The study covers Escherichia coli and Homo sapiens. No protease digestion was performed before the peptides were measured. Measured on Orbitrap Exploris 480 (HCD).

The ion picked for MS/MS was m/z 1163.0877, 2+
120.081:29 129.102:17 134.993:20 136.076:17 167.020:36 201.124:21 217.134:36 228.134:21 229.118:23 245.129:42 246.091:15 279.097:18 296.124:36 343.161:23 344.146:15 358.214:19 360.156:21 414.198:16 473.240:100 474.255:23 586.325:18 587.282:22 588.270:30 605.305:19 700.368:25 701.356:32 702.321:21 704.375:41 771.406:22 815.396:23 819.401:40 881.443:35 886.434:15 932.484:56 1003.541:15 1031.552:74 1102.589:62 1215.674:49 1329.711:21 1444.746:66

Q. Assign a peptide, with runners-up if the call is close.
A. AFNSGKVDIVAINDPFIDLNY
Reliability: 0.99

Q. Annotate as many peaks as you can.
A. Imm-F (120.08), Imm-Y (136.08), internal DI-CO (201.12), internal PF-CO (217.13), internal IN (228.13), internal DI (229.12), internal PF (245.13), y2-NH3 (279.10), y2 (296.12), internal IND (343.16), internal PFI (358.21), internal DPF (360.16), internal AIND (414.20), internal DPFI (473.24), internal PFIDL (586.33), b6 (605.31), internal PFIDLN (700.37), b7 (704.38), b15^2 (771.41), b8 (819.40), y7 (881.44), b9 (932.48), b10 (1031.55), b11 (1102.59), b12 (1215.67), b13 (1329.71), b14 (1444.75)

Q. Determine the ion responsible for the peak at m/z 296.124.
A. m/z 296.124 is y2: the last 2 residues (NY), charge 1+.

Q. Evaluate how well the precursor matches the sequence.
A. Error -3.4 ppm vs. calculated m/z 1163.0917.

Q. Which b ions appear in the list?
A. b6, b7, b8, b9, b10, b11, b12, b13, b14 and b15.

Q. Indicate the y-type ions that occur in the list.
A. y2 and y7.